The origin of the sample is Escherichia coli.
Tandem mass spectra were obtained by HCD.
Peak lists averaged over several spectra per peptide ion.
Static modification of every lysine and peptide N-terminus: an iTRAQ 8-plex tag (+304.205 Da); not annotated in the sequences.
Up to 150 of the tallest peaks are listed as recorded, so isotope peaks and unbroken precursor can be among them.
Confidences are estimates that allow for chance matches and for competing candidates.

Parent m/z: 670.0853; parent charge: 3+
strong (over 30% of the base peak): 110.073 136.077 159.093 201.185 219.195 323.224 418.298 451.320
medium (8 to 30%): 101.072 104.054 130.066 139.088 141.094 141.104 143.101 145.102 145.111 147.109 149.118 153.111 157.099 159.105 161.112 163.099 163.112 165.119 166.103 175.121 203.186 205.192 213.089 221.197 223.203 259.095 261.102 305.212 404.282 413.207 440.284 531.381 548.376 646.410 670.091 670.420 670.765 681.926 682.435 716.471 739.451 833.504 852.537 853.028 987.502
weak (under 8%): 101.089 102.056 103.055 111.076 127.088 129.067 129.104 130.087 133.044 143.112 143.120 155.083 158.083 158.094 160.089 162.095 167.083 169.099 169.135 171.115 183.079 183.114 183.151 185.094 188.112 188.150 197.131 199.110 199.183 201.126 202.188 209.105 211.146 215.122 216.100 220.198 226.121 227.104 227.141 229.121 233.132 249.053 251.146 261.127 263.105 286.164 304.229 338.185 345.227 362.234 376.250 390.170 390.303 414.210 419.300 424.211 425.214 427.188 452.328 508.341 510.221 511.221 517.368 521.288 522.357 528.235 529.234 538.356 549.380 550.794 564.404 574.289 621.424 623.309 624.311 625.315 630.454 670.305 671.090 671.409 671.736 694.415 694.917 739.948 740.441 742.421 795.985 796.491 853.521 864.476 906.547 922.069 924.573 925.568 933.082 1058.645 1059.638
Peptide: LIN[Deamidated]FLLRPDVAK
Probability: 90%
Modified residues: deamidation on N3
Theoretical neutral mass: 2007.2342 Da
Cleavages seen: 7 of 11
Taxon: Escherichia coli
Residues the ladder does not order: F4-R7, P8-D9
Fragment annotation:
- cleaved tag, 305.212
- a(1), 390.303
- b(1), 418.298
- b(1) 13C, 419.300
- y(1), 451.320
- y(1) 13C, 452.328
- y(2), 522.357
- b(2), 531.381
- y(3), 621.424
- b(3), 646.410
- parent³⁺, 670.091
- parent³⁺ 13C, 670.420
- parent³⁺ 13C2, 670.765
- parent³⁺ 13C3, 671.090
- y(9)²⁺, 681.926
- y(9)²⁺ 13C, 682.435
- b(9)²⁺, 694.415
- b(9)²⁺ 13C, 694.917
- y(11)²⁺, 795.985
- y(11)²⁺ 13C, 796.491
- y(5), 833.504